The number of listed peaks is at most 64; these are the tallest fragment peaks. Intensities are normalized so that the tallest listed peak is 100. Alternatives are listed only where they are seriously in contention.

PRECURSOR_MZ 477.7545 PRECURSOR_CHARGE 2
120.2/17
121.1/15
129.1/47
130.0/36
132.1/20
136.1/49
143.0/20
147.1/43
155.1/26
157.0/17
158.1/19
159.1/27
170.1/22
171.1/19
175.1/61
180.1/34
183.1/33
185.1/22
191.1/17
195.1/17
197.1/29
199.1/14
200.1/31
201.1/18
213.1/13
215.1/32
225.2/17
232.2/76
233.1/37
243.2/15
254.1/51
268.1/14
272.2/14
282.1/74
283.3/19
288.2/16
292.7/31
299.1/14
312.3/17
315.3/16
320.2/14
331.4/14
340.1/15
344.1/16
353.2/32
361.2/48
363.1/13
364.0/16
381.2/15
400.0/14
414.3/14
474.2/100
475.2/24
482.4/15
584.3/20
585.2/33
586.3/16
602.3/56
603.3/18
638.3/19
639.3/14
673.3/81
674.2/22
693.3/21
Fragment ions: 155.1 a2, 175.1 y1, 183.1 b2, 232.2 y2, 254.1 a3, 282.1 b3, 353.2 b4, 361.2 y3, 474.2 y4, 475.2 y4 isotope, 584.3 y5-H2O, 602.3 y5, 603.3 y5 isotope, 673.3 y6, 674.2 y6 isotope
Rank 1: [-17.0265]-QAVAQLEGR
Conf.: near certain, 99%
Chemical formula: C40H67N13O14; Monoisotopic mass: 953.4930 Da; Intensity explained: 41%; Backbone bonds with an ion: 7 of 8

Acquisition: Sample from Mus musculus. Sample details: material: spinal cord lysate; extract: SDS-PAGE gel slice, in-gel trypsin digest. The instrument in this experiment was Orbitrap Fusion Lumos. Fragment tolerance: 0.5 m/z.